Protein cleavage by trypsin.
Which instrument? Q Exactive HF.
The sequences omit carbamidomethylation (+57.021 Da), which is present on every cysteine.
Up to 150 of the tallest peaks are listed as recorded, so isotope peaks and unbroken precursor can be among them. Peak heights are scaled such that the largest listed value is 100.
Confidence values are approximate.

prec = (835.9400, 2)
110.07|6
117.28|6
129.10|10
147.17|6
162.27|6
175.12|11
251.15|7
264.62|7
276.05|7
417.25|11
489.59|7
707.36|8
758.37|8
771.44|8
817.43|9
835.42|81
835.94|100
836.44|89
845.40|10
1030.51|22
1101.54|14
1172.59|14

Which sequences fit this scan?
#1 KELQAAGKSPEDLER, probability 0.99

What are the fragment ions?
175.12 y(1); 417.25 y(3); 707.36 y(13)++; 758.37 y(6); 835.94 precursor++; 836.44 precursor++ iso1; 845.40 y(7); 1030.51 y(9); 1101.54 y(10); 1172.59 y(11)